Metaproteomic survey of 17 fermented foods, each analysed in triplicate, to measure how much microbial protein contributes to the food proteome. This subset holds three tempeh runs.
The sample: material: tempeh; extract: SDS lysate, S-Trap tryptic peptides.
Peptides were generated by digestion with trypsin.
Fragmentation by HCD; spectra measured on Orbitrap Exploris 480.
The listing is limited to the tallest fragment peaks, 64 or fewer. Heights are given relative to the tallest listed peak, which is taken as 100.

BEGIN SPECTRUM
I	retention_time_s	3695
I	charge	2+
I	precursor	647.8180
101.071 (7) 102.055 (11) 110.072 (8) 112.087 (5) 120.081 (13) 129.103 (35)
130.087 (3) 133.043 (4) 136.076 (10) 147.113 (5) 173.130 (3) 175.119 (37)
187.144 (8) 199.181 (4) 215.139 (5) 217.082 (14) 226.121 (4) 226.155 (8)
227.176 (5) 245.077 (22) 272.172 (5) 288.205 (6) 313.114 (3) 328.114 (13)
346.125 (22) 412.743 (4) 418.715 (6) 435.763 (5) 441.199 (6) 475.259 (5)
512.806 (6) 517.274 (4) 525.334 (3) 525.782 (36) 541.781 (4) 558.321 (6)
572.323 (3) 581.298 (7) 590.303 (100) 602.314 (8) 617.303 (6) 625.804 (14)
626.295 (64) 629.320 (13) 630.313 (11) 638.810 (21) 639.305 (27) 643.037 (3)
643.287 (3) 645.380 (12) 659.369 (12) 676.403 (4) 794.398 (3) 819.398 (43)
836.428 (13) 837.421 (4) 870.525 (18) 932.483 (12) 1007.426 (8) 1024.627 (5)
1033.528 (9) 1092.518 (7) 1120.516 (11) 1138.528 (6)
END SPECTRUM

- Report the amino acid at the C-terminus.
  Residue: arginine (R).

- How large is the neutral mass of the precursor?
  Computed: 1293.621 Da. Method: (m/z − 1.00728) × 2.

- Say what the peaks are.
  175.12 -> y1+ +R, 288.21 -> y2+ +L, 836.43 -> y6+, 418.72 -> y6++, 475.26 -> y7++ +I, 525.78 -> y8++ +T, 590.30 -> y9++ +E, 245.08 -> b2+ +DE, 346.13 -> b3+ +T, 1007.43 -> b8+, 1120.52 -> b9+ +L, 558.32 -> y4-NH3+, 659.37 -> y5-NH3+, 819.40 -> y6-NH3+, 932.48 -> y7-NH3+, 1033.53 -> y8-NH3+, 517.27 -> y8-NH3++, 581.30 -> y9-H2O++, 328.11 -> b3-H2O+, 441.20 -> b4-H2O+, 217.08 -> a2+, 1092.52 -> a9+, 638.81 -> p-H2O++, 639.31 -> p-NH3++, 187.14 -> internal TI-CO, 215.14 -> internal TI, 102.06 -> imm(E), 112.09 -> imm(R-NH3), 133.04 -> imm(C(cam))

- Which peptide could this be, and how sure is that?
  DETIC(cam)TMRLR 0.99

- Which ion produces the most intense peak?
  m/z 590.303 = y9++; the last 9 residues (ETICTMRLR), charge 2+.

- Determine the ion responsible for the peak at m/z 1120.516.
  m/z 1120.516 = b9+; the first 9 residues (DETICTMRL), charge 1+.